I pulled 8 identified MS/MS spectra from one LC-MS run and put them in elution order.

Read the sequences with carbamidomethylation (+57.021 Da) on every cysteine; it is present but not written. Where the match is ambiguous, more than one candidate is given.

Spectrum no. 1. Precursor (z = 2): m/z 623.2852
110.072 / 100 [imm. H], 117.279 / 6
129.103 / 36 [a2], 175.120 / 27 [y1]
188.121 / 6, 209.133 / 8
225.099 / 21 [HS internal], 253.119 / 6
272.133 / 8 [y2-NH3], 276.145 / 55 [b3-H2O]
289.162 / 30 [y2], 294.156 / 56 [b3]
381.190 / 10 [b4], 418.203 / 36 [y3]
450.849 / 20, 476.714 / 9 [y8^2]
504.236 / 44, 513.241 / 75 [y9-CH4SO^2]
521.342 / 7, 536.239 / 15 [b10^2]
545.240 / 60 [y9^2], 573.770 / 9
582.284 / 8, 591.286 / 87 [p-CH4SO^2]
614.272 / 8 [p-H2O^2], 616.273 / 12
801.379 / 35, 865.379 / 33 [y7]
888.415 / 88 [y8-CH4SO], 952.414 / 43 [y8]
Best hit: GVHSGKM[Oxidation]DENR (0.99)
Intensity explained: 83%
Residues the ladder does not order: G1-V2, G5-D8

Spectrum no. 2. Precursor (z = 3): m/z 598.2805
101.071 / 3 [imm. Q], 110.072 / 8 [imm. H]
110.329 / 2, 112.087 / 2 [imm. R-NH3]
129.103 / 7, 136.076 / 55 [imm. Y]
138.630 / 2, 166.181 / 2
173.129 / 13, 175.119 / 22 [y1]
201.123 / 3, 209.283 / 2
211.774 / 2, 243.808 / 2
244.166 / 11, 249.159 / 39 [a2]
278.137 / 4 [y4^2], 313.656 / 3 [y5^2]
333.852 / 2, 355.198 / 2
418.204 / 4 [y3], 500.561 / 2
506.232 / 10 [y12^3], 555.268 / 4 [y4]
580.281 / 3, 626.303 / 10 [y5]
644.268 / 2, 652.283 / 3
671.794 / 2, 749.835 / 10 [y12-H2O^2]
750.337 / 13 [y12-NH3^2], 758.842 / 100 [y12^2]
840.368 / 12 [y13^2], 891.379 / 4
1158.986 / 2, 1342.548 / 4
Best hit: IYPSREEYEAHQDR (0.90)
Intensity explained: 81%
Residues the ladder does not order: P3-E9, Q12-D13

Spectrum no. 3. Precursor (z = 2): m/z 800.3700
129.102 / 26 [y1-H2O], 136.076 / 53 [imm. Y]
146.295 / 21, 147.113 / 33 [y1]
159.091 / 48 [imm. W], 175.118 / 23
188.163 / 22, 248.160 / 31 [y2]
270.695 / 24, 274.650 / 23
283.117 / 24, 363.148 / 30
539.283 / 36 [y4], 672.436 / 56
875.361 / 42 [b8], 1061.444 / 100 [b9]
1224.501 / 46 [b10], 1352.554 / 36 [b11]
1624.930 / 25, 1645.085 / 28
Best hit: CSRAEAEAWYQTK (0.90)
Intensity explained: 62%
Residues the ladder does not order: C1-A8

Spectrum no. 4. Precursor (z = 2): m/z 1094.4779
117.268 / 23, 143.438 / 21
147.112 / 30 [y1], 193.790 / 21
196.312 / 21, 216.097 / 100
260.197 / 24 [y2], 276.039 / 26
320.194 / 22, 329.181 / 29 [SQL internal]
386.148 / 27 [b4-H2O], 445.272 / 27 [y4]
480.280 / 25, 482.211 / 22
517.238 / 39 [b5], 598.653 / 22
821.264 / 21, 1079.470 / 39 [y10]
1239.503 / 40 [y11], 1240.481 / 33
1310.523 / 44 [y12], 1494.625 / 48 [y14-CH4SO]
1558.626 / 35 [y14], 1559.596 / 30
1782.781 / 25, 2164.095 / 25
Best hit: GMSQLITM[Oxidation]ACGSCSNENALK (0.90)
Intensity explained: 47%
Residues the ladder does not order: G1-L5, T7-M8, G11-E16, N17-A18

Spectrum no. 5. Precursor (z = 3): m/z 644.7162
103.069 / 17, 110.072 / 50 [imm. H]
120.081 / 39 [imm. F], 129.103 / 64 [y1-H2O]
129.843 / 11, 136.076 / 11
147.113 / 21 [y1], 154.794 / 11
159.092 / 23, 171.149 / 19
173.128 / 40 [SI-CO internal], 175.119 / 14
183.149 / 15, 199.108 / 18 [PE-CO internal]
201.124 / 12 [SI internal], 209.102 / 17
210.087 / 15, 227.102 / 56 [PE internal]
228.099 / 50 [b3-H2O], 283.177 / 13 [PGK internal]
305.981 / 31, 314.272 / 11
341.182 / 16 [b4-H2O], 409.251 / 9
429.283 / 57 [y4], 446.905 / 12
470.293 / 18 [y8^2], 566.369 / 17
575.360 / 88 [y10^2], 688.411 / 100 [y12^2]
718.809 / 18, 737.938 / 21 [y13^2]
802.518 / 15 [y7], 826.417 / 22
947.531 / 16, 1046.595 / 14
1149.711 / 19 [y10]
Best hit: GTSIVVPEPLHFLLPGKK (0.90)
Intensity explained: 70%
Residues the ladder does not order: G1-V5, P7-E8, P9-L10, F12-L14, P15-K17

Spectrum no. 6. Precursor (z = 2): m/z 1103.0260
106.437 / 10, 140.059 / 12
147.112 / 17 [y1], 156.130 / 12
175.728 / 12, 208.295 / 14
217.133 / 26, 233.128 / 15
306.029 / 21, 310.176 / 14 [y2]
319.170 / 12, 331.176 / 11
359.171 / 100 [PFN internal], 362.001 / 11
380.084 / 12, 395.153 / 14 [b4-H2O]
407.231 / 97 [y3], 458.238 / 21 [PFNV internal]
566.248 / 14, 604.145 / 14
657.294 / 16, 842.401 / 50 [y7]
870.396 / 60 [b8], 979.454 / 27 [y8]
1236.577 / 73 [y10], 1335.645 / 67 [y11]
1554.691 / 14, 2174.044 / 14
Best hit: [Gln->pyro-Glu]-QDVSPFNVVAWHGNYTPYK (0.90)
Intensity explained: 69%
Residues the ladder does not order: Q1-V8, A10-W11, G13-T16

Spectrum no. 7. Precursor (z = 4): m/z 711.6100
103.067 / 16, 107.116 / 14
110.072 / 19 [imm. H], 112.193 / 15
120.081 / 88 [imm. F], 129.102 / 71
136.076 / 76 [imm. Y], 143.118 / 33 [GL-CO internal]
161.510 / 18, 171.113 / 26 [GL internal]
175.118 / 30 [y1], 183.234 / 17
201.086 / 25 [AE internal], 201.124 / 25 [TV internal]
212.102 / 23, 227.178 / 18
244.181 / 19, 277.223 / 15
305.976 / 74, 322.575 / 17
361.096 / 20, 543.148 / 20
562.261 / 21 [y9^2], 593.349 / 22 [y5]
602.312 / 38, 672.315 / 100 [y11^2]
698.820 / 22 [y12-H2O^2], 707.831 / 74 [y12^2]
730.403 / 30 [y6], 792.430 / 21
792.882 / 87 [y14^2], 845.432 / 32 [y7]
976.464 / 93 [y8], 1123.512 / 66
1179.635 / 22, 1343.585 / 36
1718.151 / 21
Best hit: FKDLNLAGTAEVGLAGYFMDHTVAFR (0.90)
Intensity explained: 59%
Residues the ladder does not order: F1-V12, G13-L14, G16-Y17, T22-F25

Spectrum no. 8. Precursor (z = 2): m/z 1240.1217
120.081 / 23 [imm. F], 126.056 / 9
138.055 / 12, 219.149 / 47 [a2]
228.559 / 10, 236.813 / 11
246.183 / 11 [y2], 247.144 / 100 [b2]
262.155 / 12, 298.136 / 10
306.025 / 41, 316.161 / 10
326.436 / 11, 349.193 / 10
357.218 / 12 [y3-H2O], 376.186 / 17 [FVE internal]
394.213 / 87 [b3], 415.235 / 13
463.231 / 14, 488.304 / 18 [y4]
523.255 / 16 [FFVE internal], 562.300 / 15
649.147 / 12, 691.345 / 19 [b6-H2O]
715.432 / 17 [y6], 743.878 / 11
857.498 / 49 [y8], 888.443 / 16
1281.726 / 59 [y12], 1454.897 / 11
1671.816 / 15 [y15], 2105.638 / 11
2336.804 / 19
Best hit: VFFVESVCDDPDVIAANILEVK (0.90)
Intensity explained: 66%
Residues the ladder does not order: V1-F2, V4-V7, C8-D10, P11-I14, N17-I18, L19-E20, V21-K22

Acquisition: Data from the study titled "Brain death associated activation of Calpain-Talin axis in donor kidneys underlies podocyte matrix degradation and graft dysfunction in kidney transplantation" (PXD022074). The sample material stems from Homo sapiens. Peptides were generated by digestion with trypsin. The mass spectrometer used for acquisition was Q Exactive HF.